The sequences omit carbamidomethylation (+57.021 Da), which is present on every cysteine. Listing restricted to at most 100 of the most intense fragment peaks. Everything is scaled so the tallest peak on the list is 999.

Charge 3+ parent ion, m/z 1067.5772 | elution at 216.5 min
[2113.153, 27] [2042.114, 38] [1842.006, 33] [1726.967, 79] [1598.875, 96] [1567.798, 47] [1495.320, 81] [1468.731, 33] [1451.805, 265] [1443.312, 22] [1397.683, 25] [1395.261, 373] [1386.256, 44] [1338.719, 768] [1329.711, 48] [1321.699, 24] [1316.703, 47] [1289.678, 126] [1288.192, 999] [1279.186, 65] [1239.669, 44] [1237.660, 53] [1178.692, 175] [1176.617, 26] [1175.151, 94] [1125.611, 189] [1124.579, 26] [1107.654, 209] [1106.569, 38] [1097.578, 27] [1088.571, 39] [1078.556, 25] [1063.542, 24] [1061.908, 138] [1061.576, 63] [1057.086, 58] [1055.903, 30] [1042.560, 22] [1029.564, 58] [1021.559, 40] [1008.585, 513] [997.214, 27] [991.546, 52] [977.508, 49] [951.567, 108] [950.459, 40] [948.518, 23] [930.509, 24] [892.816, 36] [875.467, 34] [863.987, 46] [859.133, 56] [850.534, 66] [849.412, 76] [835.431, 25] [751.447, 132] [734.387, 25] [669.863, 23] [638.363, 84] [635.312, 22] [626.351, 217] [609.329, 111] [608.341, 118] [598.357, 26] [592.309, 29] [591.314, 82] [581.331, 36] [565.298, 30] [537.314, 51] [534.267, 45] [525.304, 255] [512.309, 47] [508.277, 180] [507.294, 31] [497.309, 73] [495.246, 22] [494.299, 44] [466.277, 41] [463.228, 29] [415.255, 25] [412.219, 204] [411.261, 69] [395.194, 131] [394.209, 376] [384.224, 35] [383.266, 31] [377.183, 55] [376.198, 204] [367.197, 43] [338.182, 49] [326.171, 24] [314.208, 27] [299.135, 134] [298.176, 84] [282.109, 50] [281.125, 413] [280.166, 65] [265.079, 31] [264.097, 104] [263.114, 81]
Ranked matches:
1) NPSLLTPEVHASLDKFLCAVGTVLTAKYR, probability 0.99
Intensity explained: 81%
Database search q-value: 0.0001
Source protein: Hemoglobin alpha, subunit A (HBAA, B5G3P7)
Residues: 114-142
Species: Taeniopygia guttata
Order taken from the database: S12-L13, T22-V23, Y28-R29
Matched peaks:
338.18 y2
466.28 y3
537.31 y4
638.36 y5
751.45 y6
951.57 y8
1008.59 y9
1107.65 y10
1178.69 y11
1338.72 y12
669.86 y12^2
1451.81 y13
1598.88 y14
1726.97 y15
863.99 y15^2
1842.01 y16
2042.11 y18
1021.56 y18^2
2113.15 y19
1057.09 y19^2
1125.61 y20^2
1175.15 y21^2
1239.67 y22^2
1288.19 y23^2
1395.26 y25^2
1495.32 y27^2
997.21 y27^3
1029.56 y28^3
299.14 b3
412.22 b4
525.30 b5
626.35 b6
1088.57 b10
875.47 b16^2
581.33 y11-NH3^2
1321.70 y12-NH3
1279.19 y23-H2O^2
1329.71 y24-H2O^2
1386.26 y25-H2O^2
281.13 b3-H2O
282.11 b3-NH3
394.21 b4-H2O
395.19 b4-NH3
507.29 b5-H2O
508.28 b5-NH3
608.34 b6-H2O
609.33 b6-NH3
384.22 a4
497.31 a5
598.36 a6
1061.58 p-H2O^3
1061.91 p-NH3^3
280.17 int PSL-H2O
298.18 int PSL
314.21 int SLL
326.17 int PEV
411.26 int PSLL
415.26 int SLLT
463.23 int PEVH
512.31 int PSLLT
534.27 int PEVHA

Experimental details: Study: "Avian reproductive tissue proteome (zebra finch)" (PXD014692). Species sampled: Taeniopygia guttata. Sample conditions: run type: fraction series; extract: RIPA buffer protein extract, SDS-PAGE in-gel tryptic digest. Digestion protease: trypsin. The mass spectrometer used was Q Exactive, with HCD as the fragmentation method.